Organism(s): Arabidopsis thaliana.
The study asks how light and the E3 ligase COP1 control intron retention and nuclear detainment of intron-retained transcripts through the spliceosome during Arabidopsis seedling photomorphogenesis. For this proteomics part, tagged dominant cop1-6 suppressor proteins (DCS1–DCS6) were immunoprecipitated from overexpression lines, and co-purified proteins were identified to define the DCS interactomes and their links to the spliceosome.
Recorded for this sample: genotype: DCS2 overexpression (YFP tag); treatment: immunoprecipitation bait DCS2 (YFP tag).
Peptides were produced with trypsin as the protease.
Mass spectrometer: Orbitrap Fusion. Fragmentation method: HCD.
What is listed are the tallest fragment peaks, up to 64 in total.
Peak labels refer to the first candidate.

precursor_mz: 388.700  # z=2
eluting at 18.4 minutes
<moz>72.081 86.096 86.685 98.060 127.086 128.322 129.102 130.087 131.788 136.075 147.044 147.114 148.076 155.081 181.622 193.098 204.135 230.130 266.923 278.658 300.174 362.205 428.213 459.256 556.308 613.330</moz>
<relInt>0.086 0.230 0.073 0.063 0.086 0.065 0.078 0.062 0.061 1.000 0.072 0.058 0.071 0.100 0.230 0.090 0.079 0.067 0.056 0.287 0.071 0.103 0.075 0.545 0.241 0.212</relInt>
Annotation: [(147.114, "y1"), (204.135, "y2"), (362.205, "y4"), (459.256, "y5"), (230.130, "y5^2"), (556.308, "y6"), (278.658, "y6^2"), (613.330, "y7"), (129.102, "y1-H2O"), (130.087, "y1-NH3"), (193.098, "a2"), (127.086, "internal-GP-CO"), (155.081, "internal-GP"), (136.075, "imm Y")]
Putative peptide: YGPPGTGK
Match confidence: firm, 99%
Modifications: none; Elemental formula: C35H53N9O11; Calculated monoisotopic mass: 775.3865 Da; Cleavages seen: 6 of 7; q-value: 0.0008; Observed mass: 775.385 Da